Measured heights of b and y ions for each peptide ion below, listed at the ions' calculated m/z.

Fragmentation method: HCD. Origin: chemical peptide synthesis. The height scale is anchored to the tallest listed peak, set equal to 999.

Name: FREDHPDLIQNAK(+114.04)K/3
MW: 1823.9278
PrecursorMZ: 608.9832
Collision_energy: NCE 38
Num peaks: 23
147.113 100 y1
304.177 30 b2
343.156 120 b5(2+)
389.251 160 y2
391.683 30 b6(2+)
433.219 20 b3
449.196 999 b7(2+)
460.288 100 y3
505.738 220 b8(2+)
548.246 609 b4
562.280 50 b9(2+)
574.331 90 y4
626.309 60 b10(2+)
683.331 30 b11(2+)
685.305 569 b5
702.389 50 y5
718.849 10 b12(2+)
815.473 50 y6
897.385 150 b7
928.557 30 y7
1010.469 60 b8
1043.584 30 y8
1123.553 40 b9

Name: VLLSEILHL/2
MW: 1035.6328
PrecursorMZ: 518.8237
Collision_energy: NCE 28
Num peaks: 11
213.160 589 b2
269.161 250 y2
326.244 40 b3
382.245 90 y3
412.747 60 y7(2+)
469.289 10 y8(2+)
495.329 40 y4
624.372 90 y5
711.404 529 y6
824.488 999 y7
937.572 150 y8

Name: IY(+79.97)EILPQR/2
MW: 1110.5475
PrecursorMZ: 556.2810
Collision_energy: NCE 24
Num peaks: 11
175.119 50 y1
303.178 20 y2
357.121 360 b2
400.230 999 y3
486.164 430 b3
513.314 390 y4
599.248 539 b4
626.398 170 y5
712.332 240 b5
755.441 390 y6
998.471 240 y7

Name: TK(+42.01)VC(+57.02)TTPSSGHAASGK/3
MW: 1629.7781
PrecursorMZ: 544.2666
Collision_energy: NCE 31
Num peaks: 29
147.113 30 y1
204.134 30 y2
272.160 699 b2
285.653 20 y6(2+)
291.166 70 y3
314.164 20 y7(2+)
357.680 40 y8(2+)
362.203 70 y4
371.229 270 b3
401.196 30 y9(2+)
433.241 90 y5
449.723 559 y10(2+)
500.246 120 y11(2+)
531.260 50 b4
550.770 40 y12(2+)
570.299 60 y6
599.780 20 b11(2+)
627.321 80 y7
630.786 260 y13(2+)
632.307 30 b5
680.320 180 y14(2+)
714.353 150 y8
733.355 20 b6
765.372 20 y15(2+)
801.385 170 y9
898.438 999 y10
999.485 170 y11
1100.533 200 y12
1260.564 20 y13

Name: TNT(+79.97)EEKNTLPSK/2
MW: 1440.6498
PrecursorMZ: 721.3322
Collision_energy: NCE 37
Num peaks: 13
147.113 180 y1
216.098 150 b2
234.145 290 y2
331.198 999 y3
397.112 30 b3
444.282 60 y4
526.154 10 b4
545.329 40 y5
655.197 30 b5
659.372 80 y6
787.467 70 y7
916.510 90 y8
1045.552 80 y9

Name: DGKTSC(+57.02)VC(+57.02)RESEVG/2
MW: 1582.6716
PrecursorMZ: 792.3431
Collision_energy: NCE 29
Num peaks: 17
175.108 70 y2
301.151 140 b3
402.198 230 b4
489.230 70 b5
597.255 90 b10(2+)
640.772 120 b11(2+)
705.293 999 b12(2+)
706.319 170 y12(2+)
734.830 440 y13(2+)
748.329 110 b7
754.827 739 b13(2+)
836.357 180 y7
935.425 100 y8
1095.456 180 y9
1182.488 360 y10
1193.504 40 b10
1283.536 410 y11

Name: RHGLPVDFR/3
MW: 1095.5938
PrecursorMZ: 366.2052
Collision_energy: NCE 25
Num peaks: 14
147.587 80 b2(2+)
175.119 50 y1
176.098 170 b3(2+)
232.640 130 b4(2+)
281.166 50 b5(2+)
294.167 40 b2
317.171 999 y5(2+)
322.187 829 y2
351.189 599 b3
388.214 10 b7(2+)
437.214 420 y3
464.273 879 b4
536.283 260 y4
633.336 509 y5

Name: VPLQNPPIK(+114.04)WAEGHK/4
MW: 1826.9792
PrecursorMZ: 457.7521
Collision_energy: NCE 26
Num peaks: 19
147.113 80 y1
197.128 110 b2
310.213 70 b3
341.193 90 y3
426.231 519 y10(3+)
438.271 180 b4
470.236 160 y4
485.249 130 y7(2+)
541.273 120 y5
541.791 150 y8(2+)
552.314 509 b5
576.978 669 y14(3+)
590.317 889 y9(2+)
638.844 999 y10(2+)
695.865 150 y11(2+)
727.352 240 y6
759.894 90 y12(2+)
816.436 60 y13(2+)
969.490 80 y7

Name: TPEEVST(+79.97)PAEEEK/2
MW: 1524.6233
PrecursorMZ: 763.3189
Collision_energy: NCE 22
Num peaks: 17
147.113 170 y1
199.108 120 b2
276.155 190 y2
328.150 220 b3
405.198 240 y3
457.193 340 b4
534.241 140 y4
556.261 549 b5
643.293 190 b6
664.269 240 y11(2+)
702.330 999 y6
712.795 639 y12(2+)
883.344 220 y7
970.377 959 y8
1069.445 350 y9
1198.488 150 y10
1327.530 200 y11

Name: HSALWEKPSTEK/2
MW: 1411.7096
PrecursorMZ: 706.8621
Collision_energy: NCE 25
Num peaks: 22
147.113 166 y1
225.098 999 b2
276.155 83 y2
296.135 270 b3
377.203 104 y3
409.219 645 b4
464.235 62 y4
561.288 708 y5
594.817 104 y10(2+)
595.299 333 b5
633.809 458 b11(2+)
638.333 666 y11(2+)
689.383 395 y6
724.341 458 b6
818.425 416 y7
852.436 333 b7
1004.505 708 y8
1117.589 291 y9
1137.569 62 b10
1188.626 833 y10
1266.611 83 b11
1275.658 458 y11

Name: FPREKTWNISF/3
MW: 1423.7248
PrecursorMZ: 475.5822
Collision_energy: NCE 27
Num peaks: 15
166.086 999 y1
253.118 370 y2
380.211 10 b6(2+)
401.230 20 b3
473.251 30 b7(2+)
512.759 30 y8(2+)
530.272 310 b4
586.814 410 b9(2+)
590.809 20 y9(2+)
630.330 370 b10(2+)
639.336 30 y10(2+)
658.367 40 b5
759.415 30 b6
945.494 40 b7
1059.537 30 b8

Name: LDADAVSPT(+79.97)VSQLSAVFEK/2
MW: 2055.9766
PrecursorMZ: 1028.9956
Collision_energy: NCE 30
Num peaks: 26
147.113 120 y1
229.118 210 b2
276.155 120 y2
300.155 160 b3
415.182 480 b4
423.224 659 y3
486.219 889 b5
522.292 230 y4
554.306 20 y10(2+)
585.288 669 b6
593.329 210 y5
672.320 440 b7
680.361 509 y6
693.339 240 y12(2+)
736.855 210 y13(2+)
786.389 40 y14(2+)
793.445 250 y7
821.908 30 y15(2+)
921.504 150 y8
1008.536 999 y9
1049.455 50 b10
1107.604 220 y10
1385.671 699 y12
1472.703 849 y13
1571.772 120 y14
1642.809 30 y15

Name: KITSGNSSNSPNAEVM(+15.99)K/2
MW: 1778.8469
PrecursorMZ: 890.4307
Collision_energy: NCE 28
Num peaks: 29
147.113 235 y1
242.186 147 b2
294.148 999 y2
343.234 338 b3
393.217 691 y3
430.266 118 b4
487.287 103 b5
522.259 323 y4
593.296 250 y5
601.330 88 b6
688.362 132 b7
694.326 250 b14(2+)
743.860 88 b15(2+)
769.841 558 y15(2+)
804.392 808 y7
817.378 367 b16(2+)
826.383 397 y16(2+)
889.437 264 b9
976.469 455 b10
1005.467 279 y9
1092.499 338 y10
1179.531 323 y11
1187.565 132 b12
1258.602 353 b13
1350.595 235 y13
1387.645 573 b14
1437.627 264 y14
1486.713 470 b15
1538.675 294 y15